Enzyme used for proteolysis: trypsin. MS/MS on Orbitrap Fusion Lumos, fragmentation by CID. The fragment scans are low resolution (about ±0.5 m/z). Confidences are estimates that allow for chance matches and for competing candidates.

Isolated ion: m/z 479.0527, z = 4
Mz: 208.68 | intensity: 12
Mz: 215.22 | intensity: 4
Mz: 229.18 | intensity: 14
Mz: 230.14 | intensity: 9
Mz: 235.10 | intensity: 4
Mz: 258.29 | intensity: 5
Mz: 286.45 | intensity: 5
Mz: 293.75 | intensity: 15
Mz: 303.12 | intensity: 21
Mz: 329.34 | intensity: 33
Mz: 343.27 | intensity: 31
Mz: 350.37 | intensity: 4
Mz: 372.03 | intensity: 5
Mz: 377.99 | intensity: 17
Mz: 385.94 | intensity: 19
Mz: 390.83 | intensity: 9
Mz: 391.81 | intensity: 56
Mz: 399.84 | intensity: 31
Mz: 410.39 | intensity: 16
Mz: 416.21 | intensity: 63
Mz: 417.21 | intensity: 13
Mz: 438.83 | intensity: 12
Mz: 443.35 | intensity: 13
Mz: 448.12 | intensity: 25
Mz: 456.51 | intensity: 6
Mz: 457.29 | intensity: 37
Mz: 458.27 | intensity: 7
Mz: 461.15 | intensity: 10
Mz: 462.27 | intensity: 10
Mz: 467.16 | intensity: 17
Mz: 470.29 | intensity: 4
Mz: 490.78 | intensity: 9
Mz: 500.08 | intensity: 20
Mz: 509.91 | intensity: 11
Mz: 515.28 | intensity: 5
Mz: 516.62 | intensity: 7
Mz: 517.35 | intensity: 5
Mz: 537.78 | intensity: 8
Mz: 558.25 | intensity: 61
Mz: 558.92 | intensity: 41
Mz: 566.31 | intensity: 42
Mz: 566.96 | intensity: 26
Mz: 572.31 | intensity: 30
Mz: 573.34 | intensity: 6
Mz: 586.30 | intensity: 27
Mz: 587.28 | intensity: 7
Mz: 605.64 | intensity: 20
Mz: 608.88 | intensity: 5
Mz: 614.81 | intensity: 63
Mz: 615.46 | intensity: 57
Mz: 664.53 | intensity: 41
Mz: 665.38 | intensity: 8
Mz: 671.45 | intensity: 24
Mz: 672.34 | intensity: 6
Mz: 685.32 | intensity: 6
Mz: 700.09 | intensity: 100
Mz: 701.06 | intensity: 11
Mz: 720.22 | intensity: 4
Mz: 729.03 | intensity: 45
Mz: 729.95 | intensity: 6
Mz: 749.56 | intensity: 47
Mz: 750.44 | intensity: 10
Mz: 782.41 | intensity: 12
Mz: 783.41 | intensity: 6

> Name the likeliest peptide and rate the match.
#1 VK(tmt)EVLPHVPLGVIQR [99%]

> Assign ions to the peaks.
303.12 → y2
416.21 → y3
208.68 → y3(2+)
515.28 → y4
258.29 → y4(2+)
572.31 → y5
782.41 → y7
391.81 → y7(2+)
509.91 → y9(2+)
664.53 → y12(2+)
729.03 → y13(2+)
457.29 → b2
229.18 → b2(2+)
586.30 → b3
293.75 → b3(2+)
399.84 → b5(2+)
566.31 → b8(2+)
671.45 → b10(2+)
700.09 → b11(2+)
749.56 → b12(2+)
343.27 → b4(2+) or y6(2+)
410.39 → y11(3+) or b9(3+)
448.12 → b10(3+) or b6(2+)
558.25 → y10(2+) or a3
614.81 → y11(2+) or b9(2+)
417.21 → y3+i
458.27 → b2+i
573.34 → y5+i
587.28 → b3+i
783.41 → y7+i

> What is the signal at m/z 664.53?
Ion: y12(2+). m/z: 664.53. Corresponds to the last 12 residues (VLPHVPLGVIQR), charge 2+.

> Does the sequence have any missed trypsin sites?
1 altogether: after K2.

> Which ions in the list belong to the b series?
b2, b3, b5, b8, b10, b11 and b12.

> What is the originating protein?
Lipid droplet-regulating VLDL assembly factor AUP1 (AUP1, Q9Y679), residues 304 to 318.